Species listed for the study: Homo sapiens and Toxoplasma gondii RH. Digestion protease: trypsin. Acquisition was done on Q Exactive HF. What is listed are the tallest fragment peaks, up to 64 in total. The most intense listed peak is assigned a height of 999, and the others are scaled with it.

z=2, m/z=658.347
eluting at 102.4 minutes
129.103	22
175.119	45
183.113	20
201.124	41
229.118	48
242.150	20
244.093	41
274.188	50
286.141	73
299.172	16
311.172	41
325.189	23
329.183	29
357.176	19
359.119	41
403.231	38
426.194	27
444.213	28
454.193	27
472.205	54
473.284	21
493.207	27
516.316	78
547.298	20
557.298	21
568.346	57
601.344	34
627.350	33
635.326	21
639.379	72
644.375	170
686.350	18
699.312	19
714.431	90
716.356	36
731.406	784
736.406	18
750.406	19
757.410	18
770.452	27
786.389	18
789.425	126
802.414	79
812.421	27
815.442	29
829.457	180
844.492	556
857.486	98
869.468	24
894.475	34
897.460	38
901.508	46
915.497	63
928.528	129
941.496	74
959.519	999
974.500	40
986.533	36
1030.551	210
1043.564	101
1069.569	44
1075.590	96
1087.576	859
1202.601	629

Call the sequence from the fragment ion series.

The neutral mass calculated from the precursor m/z 658.347 and charge 2+ is 1314.679 Da.

Reading from the C-terminal end, the y series starts at water plus a proton (19.018):
y1 175.119: +156.101 = R
y2 274.188: +99.069 = V
y3 403.231: +129.043 = E
y4 516.316: +113.085 = L/I
y5 644.375: +128.059 = Q
y6 731.406: +87.031 = S
y7 844.492: +113.086 = L/I
y8 959.519: +115.027 = D
y9 1030.551: +71.032 = A
y10 1087.576: +57.025 = G
y11 1202.601: +115.025 = D
Final y -> MH+: 113.09 = L/I

b ladder, read from the N-terminal end, beginning with a proton (1.007):
b2 229.118: +228.111 = maybe D + L/I, or E + V, or M + P; order not shown
b3 286.141: +57.023 = G
b4 357.176: +71.035 = A
b5 472.205: +115.029 = D

Peptide: LDGADLSQLEVR | calculated mass: 1314.678 Da. Caveat: nothing in these steps tells L from I.

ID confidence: 0.99
Peak annotations: 175.12 y1, 201.12 a2, 229.12 b2, 242.15 internal QL, 244.09 internal DGA, 274.19 y2, 286.14 b3, 329.18 a4, 357.18 b4, 359.12 internal DGAD, 403.23 y3, 444.21 a5, 454.19 b5-H2O, 472.21 b5, 516.32 y4, 627.35 y5-NH3, 644.38 y5, 731.41 y6, 844.49 y7, 959.52 y8, 1030.55 y9, 1069.57 y10-H2O, 1087.58 y10, 1202.60 y11